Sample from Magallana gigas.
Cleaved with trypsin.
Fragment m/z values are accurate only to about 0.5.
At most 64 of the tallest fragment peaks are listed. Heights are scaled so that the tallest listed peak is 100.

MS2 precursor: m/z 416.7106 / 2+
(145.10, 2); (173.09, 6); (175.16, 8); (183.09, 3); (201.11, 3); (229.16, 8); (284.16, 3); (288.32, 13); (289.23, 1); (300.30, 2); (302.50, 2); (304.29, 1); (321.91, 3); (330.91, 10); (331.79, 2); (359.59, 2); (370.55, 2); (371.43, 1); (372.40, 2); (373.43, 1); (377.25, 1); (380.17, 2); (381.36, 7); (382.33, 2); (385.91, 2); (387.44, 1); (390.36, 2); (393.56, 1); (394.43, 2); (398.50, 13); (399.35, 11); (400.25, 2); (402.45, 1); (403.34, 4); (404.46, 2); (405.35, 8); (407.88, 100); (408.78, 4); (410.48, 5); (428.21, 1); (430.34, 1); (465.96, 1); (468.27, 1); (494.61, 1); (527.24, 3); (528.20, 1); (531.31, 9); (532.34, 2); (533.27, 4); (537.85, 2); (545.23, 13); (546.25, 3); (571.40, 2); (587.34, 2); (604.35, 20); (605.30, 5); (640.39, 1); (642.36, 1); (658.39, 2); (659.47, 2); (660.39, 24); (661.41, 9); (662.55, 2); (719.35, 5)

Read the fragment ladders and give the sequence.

Converting the precursor at m/z 416.7106 (2+) to neutral mass gives 831.407 Da.

The y series goes from the C-terminus, and its starting value is water plus a proton (19.018):
y1 175.16: +156.14 = R
y2 288.32: +113.16 = L/I
y3 403.34: +115.02 = D
y4 531.31: +127.97 = K/Q
y5 660.39: +129.08 = E
MH+ exceeds the last y ion by 172.02, corresponding to perhaps A + T, or D + G (order unknown)

Start at 1.007 (a proton) and follow the b series from the N-terminus:
b2 173.09: +172.08 = perhaps A + T, or D + G (order unknown)
b? 545.23: +372.14 = perhaps W + W
b? 658.39: +113.16 = L/I
End of the b ladder to MH+ - H2O: 156.01 = R

These steps get as far as <172.08>E(K/Q)DLR, leaving the gaps open. Any L could be I.

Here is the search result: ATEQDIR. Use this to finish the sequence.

AT accounts for the 172.08 gap (calc. 172.085).
Its calculated mass is 831.409 Da, and the precursor gives 831.407.

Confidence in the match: firm
Peak identities: 175.16 = y1, 288.32 = y2, 403.34 = y3, 531.31 = y4, 660.39 = y5, 330.91 = y5++, 381.36 = y6++, 173.09 = b2, 545.23 = b5, 658.39 = b6, 284.16 = b3-H2O, 527.24 = b5-H2O, 407.88 = prec-H2O++, 532.34 = y4 13C, 546.25 = b5 13C, 661.41 = y5 13C